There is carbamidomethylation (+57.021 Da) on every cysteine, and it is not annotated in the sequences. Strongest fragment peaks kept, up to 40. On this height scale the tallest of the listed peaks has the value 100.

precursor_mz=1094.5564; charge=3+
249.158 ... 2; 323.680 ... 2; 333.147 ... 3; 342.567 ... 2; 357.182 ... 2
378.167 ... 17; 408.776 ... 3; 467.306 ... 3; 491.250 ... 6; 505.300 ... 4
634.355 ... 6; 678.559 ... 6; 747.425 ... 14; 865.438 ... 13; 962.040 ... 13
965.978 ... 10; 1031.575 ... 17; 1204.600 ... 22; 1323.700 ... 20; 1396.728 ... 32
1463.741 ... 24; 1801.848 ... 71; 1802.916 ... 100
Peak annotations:
  1463.74 b13-NH3
  1031.58 y10
  378.17 b3
  747.43 y7
  865.44 b7
  491.25 b4
  505.30 y5
Likeliest peptide: DVYIFNLDGTTLKPLQMEGDNAVLEGTTVK
Match confidence: low
Precursor neutral mass: 3280.647 Da

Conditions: Sample: Clavibacter nebraskensis NCPPB 2581. Cells removed by centrifugation and filtration; filtrate concentrated (10 kDa), TCA-acetone precipitation, reduction, alkylation, dialysis, trypsin digestion, C18 desalting; nanoLC (C18, 120 min gradient) Q Exactive. Conditions of this sample: material: bacterial secretome; strain: DOAB232 (weakly aggressive); medium: tomato xylem sap (non-host). The protease used was trypsin. What were the spectra measured on? Q Exactive.